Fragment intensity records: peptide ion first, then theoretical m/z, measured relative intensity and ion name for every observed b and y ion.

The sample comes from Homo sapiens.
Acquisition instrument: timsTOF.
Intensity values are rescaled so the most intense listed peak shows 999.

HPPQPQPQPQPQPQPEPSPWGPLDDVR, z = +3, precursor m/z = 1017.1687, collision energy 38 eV
504.241 ... 422 (y(4))
568.286 ... 999 (b(10)^2)
680.841 ... 939 (b(12)^2)
685.342 ... 439 (b(6))
771.400 ... 517 (y(7))
845.415 ... 508 (y(15)^2)
910.453 ... 594 (b(8))
957.971 ... 353 (y(17)^2)
1070.526 ... 482 (y(19)^2)
1135.564 ... 456 (b(10))
1295.638 ... 491 (y(23)^2)
1360.676 ... 310 (b(12))
1464.712 ... 77 (y(13))

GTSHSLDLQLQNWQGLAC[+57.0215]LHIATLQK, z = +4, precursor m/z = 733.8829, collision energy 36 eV
383.167 ... 751 (b(4))
470.199 ... 631 (b(5))
560.340 ... 184 (y(5))
577.821 ... 703 (y(10)^2)
590.801 ... 911 (b(11)^2)
662.874 ... 168 (y(12)^2)
673.424 ... 847 (y(6))
698.310 ... 999 (b(7))
726.903 ... 583 (y(13)^2)
740.863 ... 663 (b(13)^2)
810.483 ... 855 (y(7))
811.394 ... 312 (b(8))
819.943 ... 559 (y(14)^2)
923.567 ... 72 (y(8))
939.453 ... 312 (b(9))
940.994 ... 192 (y(16)^2)
1083.598 ... 328 (y(9))

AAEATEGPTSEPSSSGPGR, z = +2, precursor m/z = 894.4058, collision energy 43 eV
444.209 ... 97 (b(5))
630.273 ... 242 (b(7))
647.311 ... 999 (y(7))
744.363 ... 960 (y(8))
1158.539 ... 437 (y(12))
1344.603 ... 669 (y(14))
1402.597 ... 611 (b(15))

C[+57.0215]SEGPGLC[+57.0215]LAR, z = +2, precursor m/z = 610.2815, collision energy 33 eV
248.070 ... 385 (b(2))
359.240 ... 320 (y(3))
377.113 ... 370 (b(3))
434.134 ... 170 (b(4))
519.271 ... 615 (y(4))
588.208 ... 210 (b(6))
632.355 ... 130 (y(5))
689.376 ... 275 (y(6))
786.429 ... 999 (y(7))
843.451 ... 684 (y(8))
972.493 ... 739 (y(9))
1059.525 ... 490 (y(10))

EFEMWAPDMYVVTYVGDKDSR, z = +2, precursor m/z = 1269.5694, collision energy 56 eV
537.201 ... 979 (b(4))
677.321 ... 999 (y(6))
723.281 ... 795 (b(5))
776.390 ... 369 (y(7))
794.318 ... 766 (b(6))
891.371 ... 873 (b(7))
939.453 ... 553 (y(8))
1040.501 ... 621 (y(9))

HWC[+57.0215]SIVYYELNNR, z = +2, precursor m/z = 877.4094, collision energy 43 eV
289.162 ... 614 (y(2))
324.146 ... 526 (b(2))
484.176 ... 456 (b(3))
516.289 ... 438 (y(4))
684.292 ... 579 (b(5))
783.361 ... 692 (b(6))
808.395 ... 508 (y(6))
971.458 ... 999 (y(7))
1070.526 ... 482 (y(8))
1430.673 ... 850 (y(11))

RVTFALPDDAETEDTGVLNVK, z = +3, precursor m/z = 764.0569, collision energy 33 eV
357.224 ... 166 (b(3))
360.224 ... 191 (y(3))
473.308 ... 146 (y(4))
543.783 ... 250 (b(10)^2)
572.377 ... 300 (y(5))
575.330 ... 166 (b(5))
608.304 ... 462 (b(11)^2)
629.398 ... 300 (y(6))
658.828 ... 296 (b(12)^2)
688.414 ... 999 (b(6))
730.446 ... 495 (y(7))
780.862 ... 291 (b(14)^2)
801.878 ... 320 (y(15)^2)
845.473 ... 212 (y(8))
900.494 ... 229 (b(8))
974.515 ... 183 (y(9))
1075.563 ... 175 (y(10))
1086.558 ... 166 (b(10))
1215.600 ... 46 (b(11))
1275.643 ... 37 (y(12))

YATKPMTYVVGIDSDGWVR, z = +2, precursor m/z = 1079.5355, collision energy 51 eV
235.108 ... 999 (b(2))
336.155 ... 571 (b(3))
464.250 ... 726 (b(4))
517.288 ... 545 (y(4))
561.303 ... 661 (b(5))
719.347 ... 661 (y(6))
1004.480 ... 597 (y(9))
1103.548 ... 428 (y(10))
1154.591 ... 571 (b(10))
1202.616 ... 260 (y(11))

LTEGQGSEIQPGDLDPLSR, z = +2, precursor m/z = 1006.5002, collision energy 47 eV
262.151 ... 476 (y(2))
472.288 ... 873 (y(4))
529.262 ... 496 (b(5))
586.283 ... 999 (b(6))
587.315 ... 165 (y(5))
673.315 ... 291 (b(7))
802.358 ... 351 (b(8))
872.447 ... 364 (y(8))
915.442 ... 370 (b(9))
969.500 ... 430 (y(9))
1043.500 ... 430 (b(10))
1097.559 ... 503 (y(10))
1210.643 ... 430 (y(11))
1339.685 ... 139 (y(12))

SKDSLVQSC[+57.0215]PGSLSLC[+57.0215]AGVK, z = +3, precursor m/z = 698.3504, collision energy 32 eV
246.181 ... 203 (y(2))
303.203 ... 302 (y(3))
331.161 ... 231 (b(3))
374.240 ... 203 (y(4))
418.193 ... 231 (b(4))
423.222 ... 334 (b(8)^2)
424.239 ... 223 (y(8)^2)
531.277 ... 287 (b(5))
534.270 ... 271 (y(5))
544.792 ... 999 (y(11)^2)
580.274 ... 645 (b(11)^2)
623.790 ... 410 (b(12)^2)
624.807 ... 239 (y(12)^2)
630.346 ... 438 (b(6))
647.354 ... 223 (y(6))
723.848 ... 314 (b(14)^2)
734.387 ... 764 (y(7))
758.404 ... 247 (b(7))
781.887 ... 342 (y(15)^2)
845.436 ... 175 (b(8))
847.471 ... 310 (y(8))
934.503 ... 243 (y(9))
991.524 ... 219 (y(10))
1005.467 ... 76 (b(9))
1088.577 ... 235 (y(11))
1159.541 ... 283 (b(11))
1246.573 ... 207 (b(12))
1248.608 ... 179 (y(12))